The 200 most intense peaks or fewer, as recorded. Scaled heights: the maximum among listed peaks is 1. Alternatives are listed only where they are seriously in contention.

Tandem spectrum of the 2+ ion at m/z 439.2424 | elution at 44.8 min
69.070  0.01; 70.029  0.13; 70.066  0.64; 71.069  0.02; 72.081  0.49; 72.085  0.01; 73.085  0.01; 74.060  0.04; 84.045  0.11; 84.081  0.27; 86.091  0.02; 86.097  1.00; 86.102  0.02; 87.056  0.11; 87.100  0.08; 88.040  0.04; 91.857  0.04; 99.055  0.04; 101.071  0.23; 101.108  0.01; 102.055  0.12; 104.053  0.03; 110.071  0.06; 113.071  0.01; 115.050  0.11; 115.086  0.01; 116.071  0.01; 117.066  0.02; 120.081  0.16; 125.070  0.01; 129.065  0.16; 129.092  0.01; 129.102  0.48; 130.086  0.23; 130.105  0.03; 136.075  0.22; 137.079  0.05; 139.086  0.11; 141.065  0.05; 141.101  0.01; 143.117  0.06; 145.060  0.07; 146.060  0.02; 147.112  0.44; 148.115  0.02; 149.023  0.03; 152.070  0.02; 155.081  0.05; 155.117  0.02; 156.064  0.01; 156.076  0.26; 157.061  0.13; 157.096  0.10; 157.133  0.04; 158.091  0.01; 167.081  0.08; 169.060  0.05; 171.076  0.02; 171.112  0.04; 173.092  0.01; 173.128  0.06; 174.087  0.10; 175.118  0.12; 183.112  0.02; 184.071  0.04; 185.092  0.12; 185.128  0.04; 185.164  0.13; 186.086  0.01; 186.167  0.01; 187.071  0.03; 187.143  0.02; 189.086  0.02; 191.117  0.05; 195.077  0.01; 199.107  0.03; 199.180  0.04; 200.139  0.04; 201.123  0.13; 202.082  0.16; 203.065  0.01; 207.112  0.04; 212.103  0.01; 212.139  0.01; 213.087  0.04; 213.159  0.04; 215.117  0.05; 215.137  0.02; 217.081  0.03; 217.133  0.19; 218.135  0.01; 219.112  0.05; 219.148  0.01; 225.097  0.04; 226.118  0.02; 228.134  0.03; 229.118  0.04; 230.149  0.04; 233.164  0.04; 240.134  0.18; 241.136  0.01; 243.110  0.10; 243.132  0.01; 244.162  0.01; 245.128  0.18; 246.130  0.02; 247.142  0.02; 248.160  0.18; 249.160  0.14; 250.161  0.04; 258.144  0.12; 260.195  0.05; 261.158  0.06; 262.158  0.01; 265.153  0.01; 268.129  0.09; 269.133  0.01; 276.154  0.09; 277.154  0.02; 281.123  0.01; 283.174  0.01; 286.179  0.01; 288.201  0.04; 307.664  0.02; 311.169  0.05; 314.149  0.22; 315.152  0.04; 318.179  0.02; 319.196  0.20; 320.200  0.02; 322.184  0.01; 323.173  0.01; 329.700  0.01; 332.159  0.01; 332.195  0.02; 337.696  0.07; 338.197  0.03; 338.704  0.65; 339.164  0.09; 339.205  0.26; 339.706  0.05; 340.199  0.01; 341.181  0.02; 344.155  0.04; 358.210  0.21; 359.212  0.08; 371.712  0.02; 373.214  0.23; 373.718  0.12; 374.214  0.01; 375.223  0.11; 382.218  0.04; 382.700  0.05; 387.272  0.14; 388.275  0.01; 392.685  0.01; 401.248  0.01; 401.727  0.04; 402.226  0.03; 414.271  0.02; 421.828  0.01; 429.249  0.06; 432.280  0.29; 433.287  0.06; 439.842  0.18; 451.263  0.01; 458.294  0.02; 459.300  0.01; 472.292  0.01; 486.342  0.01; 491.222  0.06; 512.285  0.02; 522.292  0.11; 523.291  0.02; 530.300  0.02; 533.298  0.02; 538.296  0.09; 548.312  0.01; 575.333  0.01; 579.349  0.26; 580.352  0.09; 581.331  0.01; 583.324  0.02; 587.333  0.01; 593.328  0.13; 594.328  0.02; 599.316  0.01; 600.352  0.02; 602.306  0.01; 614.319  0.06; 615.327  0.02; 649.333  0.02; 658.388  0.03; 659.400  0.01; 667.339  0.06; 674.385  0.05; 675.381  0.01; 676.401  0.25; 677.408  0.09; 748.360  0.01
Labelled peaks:
ion	m/z
immonium P	70.066
immonium P M+1	71.069
immonium T	74.060
immonium K-NH3	84.081
immonium L/I	86.097
a2	87.056
immonium L/I M+1	87.100
immonium K	101.108
b2	115.050
internal GS-CO	117.066
immonium F	120.081
y1-H2O	129.102
y1-NH3	130.086
y1-H2O M+1	130.105
internal GS	145.060
y1	147.112
y1 M+1	148.115
internal AT-H2O	155.081
internal SP-CO	157.096
internal LA-CO	157.133
internal SP-H2O	167.081
internal AT	173.092
a3	174.087
b3-H2O	184.071
internal SP	185.092
internal LA	185.128
b3	202.082
internal PF-CO	217.133
internal PF-CO M+1	218.135
y2-H2O	230.149
internal FL-CO	233.164
internal PF	245.128
internal PF M+1	246.130
y2	248.160
internal FL	261.158
internal FL M+1	262.158
b4-H2O	281.123
internal SPF-H2O	314.149
internal SPF-H2O M+1	315.152
y3	319.196
y3 M+1	320.200
y6-H2O 2+	329.700
internal SPF	332.159
internal FLA	332.195
y6 2+	338.704
y6 2+ M+1	339.205
y6 2+ M+2	339.706
internal PFL	358.210
internal PFL M+1	359.212
y7-H2O 2+	373.214
y7-H2O 2+ M+1	373.718
y7 2+	382.218
y8-H2O 2+	401.727
y8-H2O 2+ M+1	402.226
y4-H2O	414.271
internal PFLA	429.249
y4	432.280
y4 M+1	433.287
internal PFLAT	530.300
y5	579.349
y5 M+1	580.352
y6-H2O	658.388
y6	676.401
y6 M+1	677.408
Suggested sequence: GGSPFLATK (confidence 0.99)
Chemical formula: C40H64N10O12
Matched intensity: 56%
Bond coverage: 7 of 8
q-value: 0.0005
Source protein: Mitochondrial import inner membrane translocase subunit TIM14 (PAM18, Q07914)
Position in protein: 145-153
Observed mass: 876.470 Da
Order not fixed by the main ion series: none

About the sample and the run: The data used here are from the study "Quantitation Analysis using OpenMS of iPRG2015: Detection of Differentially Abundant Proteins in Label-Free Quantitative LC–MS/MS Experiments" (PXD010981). The sample was sourced from Saccharomyces cerevisiae. The peptides result from digestion with trypsin. Mass spectrometer Q Exactive, fragmentation HCD.